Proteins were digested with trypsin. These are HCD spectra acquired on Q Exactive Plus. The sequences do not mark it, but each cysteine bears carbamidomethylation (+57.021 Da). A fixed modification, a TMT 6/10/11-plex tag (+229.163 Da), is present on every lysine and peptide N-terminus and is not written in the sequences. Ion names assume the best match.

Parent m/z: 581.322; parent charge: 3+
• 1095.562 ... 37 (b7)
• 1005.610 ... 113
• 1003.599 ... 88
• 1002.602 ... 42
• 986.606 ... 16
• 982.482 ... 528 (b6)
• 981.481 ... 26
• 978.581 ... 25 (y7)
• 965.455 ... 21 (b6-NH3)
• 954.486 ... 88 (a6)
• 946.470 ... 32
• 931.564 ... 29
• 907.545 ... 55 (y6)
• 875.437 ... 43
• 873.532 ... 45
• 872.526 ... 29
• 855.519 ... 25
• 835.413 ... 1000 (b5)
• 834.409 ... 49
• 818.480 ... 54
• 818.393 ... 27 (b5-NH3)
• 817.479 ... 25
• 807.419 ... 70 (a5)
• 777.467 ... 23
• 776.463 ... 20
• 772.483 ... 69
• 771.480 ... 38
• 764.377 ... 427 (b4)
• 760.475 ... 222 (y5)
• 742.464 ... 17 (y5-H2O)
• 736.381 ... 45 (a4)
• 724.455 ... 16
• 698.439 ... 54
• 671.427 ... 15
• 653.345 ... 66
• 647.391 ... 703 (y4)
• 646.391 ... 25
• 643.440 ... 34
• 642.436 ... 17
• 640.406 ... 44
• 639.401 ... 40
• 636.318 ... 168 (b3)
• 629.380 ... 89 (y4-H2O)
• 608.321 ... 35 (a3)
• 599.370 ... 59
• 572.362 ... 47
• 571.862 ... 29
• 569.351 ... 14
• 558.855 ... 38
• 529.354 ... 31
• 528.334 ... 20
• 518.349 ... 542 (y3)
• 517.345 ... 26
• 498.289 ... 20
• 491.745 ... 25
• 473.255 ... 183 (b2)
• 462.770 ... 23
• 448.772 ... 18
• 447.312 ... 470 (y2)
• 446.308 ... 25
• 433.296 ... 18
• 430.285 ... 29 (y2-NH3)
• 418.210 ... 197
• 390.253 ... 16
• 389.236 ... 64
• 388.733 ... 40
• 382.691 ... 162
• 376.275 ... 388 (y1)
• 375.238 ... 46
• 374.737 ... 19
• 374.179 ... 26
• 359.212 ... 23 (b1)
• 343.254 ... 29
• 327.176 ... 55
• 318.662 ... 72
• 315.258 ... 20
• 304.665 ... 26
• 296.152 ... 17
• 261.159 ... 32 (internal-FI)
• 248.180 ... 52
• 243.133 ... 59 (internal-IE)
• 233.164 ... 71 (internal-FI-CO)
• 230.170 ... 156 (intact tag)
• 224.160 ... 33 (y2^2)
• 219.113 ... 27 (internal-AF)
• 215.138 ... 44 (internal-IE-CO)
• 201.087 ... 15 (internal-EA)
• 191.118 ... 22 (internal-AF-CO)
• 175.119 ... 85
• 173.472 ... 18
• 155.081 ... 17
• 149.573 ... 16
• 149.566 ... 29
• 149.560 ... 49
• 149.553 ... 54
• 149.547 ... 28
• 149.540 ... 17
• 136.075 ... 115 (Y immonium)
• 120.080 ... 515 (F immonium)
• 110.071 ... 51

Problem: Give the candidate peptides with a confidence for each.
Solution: ENYQAFIEAAK
Assignment confidence: 99%
Other candidates: none
Probably mixed in: LSVIETLR, 2+, precursor 580.37. Ions: 175.119 y1; 529.354 b3; 642.436 b4; 771.480 b5; 817.479 y7; 872.526 b6